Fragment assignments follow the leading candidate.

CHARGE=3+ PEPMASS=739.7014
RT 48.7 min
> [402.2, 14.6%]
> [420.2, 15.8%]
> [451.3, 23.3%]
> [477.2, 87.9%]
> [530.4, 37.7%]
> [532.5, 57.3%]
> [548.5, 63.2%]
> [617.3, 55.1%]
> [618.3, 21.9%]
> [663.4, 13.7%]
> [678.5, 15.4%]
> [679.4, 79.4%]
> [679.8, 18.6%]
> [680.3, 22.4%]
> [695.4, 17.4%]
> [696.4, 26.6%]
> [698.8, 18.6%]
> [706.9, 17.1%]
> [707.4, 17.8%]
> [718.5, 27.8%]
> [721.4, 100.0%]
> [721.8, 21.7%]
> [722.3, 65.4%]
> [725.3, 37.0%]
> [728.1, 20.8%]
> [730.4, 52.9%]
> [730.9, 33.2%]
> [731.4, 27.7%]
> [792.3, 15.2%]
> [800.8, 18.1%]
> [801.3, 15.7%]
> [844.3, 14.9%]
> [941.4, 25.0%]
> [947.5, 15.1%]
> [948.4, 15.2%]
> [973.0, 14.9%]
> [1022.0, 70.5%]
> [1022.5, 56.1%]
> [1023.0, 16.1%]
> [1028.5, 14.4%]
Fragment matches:
402.2 y3 +QVR
530.4 y4 +Q
617.3 y5 +S
730.4 y6 +I
725.3 b4
941.4 b6 +SE
1028.5 b7 +S
679.8 b10 2+ +ENS
800.8 b12 2+ +EI
844.3 b13 2+ +S
1022.0 b16 2+ +QQV
707.4 b4-H2O
618.3 y5 13C
Best hit: (tmtpro)-SGYISESENSEISQQVR, 0.90
Elemental formula: C86[13C]7H150N24[15N]2O36 | Explained intensity: 31% | Bonds covered: 9 of 16 | From protein: ATPase family AAA domain-containing protein 5 (ATAD5, Q96QE3) | Taxon: Homo sapiens | Order not shown by the fragments: S1-I4, S5-E6, E8-S10, Q15-V16

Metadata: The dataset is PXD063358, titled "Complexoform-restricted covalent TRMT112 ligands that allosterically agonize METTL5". The biological source of the sample is Homo sapiens. Ramos cells treated with competitors (50 µM, 3 h) then alkyne probes (10 µM, 1 h); lysate click-conjugated to biotin-azide, streptavidin-enriched, on-bead trypsin digest, TMT labelled, fractionated; C18 nanoLC, Orbitrap MS3-based TMT quantification. Experimental condition: strain: Ramos; material: cells; extract: streptavidin enrichment of probe-labelled proteins (protein-directed ABPP); method: TMT multiplex, MS3, Orbitrap; multiplexed conditions: DMSO or competitors FWG-1A, FWG-1B, FWG-2A, FWG-2B (50 µM, 3 h) followed by alkyne probes FWG-3A, FWG-3B, FWG-4A, FWG-4B (10 µM, 1 h); fraction: 04. Proteins were cut into peptides with trypsin. Fragmentation: CID. Fragment tolerance: 0.5 m/z.